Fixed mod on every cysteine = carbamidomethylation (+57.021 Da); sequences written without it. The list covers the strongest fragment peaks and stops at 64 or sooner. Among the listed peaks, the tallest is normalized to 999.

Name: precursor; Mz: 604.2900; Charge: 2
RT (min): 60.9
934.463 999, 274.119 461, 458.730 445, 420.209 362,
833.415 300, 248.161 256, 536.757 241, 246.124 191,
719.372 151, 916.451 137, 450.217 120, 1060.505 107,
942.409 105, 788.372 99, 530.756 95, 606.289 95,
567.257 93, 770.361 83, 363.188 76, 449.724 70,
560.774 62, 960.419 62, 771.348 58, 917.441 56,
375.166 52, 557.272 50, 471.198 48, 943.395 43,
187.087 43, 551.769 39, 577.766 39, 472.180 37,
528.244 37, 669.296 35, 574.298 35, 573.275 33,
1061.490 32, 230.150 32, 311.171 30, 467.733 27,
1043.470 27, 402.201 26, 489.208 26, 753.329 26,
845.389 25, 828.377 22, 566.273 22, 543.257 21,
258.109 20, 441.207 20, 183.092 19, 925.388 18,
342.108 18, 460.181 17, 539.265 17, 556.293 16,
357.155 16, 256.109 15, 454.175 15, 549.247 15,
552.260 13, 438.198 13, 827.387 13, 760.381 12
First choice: SWTNLWGDTK
Reliability: secure, 99%
Elemental formula: C55H78N14O17 | Monoisotopic mass: 1206.5669 Da | Organism: Plasmodium falciparum | Neutral mass: 1206.565 Da | Order not shown by the fragments: T9-K10
Fragment assignments:
248.161 y2
363.188 y3
420.209 y4
606.289 y5
719.372 y6
833.415 y7
934.463 y8
467.733 y8²⁺
560.774 y9²⁺
274.119 b2
375.166 b3
489.208 b4
788.372 b6
845.389 b7
960.419 b8
230.150 y2-H2O
402.201 y4-H2O
916.451 y8-H2O
917.441 y8-NH3
458.730 y8-H2O²⁺
551.769 y9-H2O²⁺
552.260 y9-NH3²⁺
256.109 b2-H2O
357.155 b3-H2O
471.198 b4-H2O
472.180 b4-NH3
770.361 b6-H2O
771.348 b6-NH3
827.387 b7-H2O
942.409 b8-H2O
943.395 b8-NH3
246.124 a2
760.381 a6
460.181 int. WGDT

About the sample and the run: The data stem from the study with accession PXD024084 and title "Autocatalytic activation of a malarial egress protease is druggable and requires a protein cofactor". The material is from Plasmodium falciparum 3D7. The sample: material: schizonts (in human erythrocytes); extract: anti-HA immunoprecipitate, SDS-PAGE gel band; fraction: gel band B. The sample was digested using trypsin. Precursors were fragmented using CID; instrument: Orbitrap Fusion Lumos.